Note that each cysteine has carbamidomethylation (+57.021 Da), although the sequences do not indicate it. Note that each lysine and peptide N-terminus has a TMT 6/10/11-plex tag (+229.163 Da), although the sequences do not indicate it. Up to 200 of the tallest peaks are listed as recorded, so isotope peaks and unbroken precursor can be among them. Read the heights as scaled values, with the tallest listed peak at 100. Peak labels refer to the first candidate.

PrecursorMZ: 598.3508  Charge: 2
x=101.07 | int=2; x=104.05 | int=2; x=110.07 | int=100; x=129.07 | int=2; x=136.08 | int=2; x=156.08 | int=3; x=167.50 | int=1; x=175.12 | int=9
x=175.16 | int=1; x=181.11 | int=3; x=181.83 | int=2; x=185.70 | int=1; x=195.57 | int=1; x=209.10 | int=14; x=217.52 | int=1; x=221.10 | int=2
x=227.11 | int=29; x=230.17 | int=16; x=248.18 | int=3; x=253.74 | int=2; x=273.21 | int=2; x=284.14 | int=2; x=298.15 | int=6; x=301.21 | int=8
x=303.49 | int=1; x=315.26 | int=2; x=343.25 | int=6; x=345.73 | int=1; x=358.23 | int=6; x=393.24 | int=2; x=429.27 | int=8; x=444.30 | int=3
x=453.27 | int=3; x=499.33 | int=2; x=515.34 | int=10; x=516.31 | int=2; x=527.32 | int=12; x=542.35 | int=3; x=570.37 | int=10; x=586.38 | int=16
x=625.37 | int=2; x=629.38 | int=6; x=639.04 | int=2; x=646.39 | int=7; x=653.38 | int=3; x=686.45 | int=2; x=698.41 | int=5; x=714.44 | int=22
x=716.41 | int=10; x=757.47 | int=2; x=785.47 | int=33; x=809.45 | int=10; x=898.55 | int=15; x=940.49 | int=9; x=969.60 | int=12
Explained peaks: 101.07: Q immonium, 110.07: H immonium, 209.10: y2-H2O, 227.11: y2, 230.17: intact tag, 298.15: y3, 315.26: a1, 343.25: b1, 444.30: b2, 515.34: b3, 586.38: b4, 686.45: a5, 714.44: b5, 785.47: b6, 898.55: b7, 969.60: b8
Suggested sequence: ITAAQALAHA, probability 99%
Modifications: only the fixed ones; Monoisotopic mass: 1194.6924 Da; Matched intensity: 65%; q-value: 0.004; Source protein: Mitogen-activated protein kinase 14 (MAPK14, Q16539); Location: 297-306; Taxon: Homo sapiens; Measured neutral mass: 1194.687 Da

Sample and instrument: The sample originates from Homo sapiens. Sample details: material: lysate mix of HEK293, K-562, HepG2 cells and placenta; method: kinobeads pull-down, TMT labelled. Digestion enzyme: trypsin.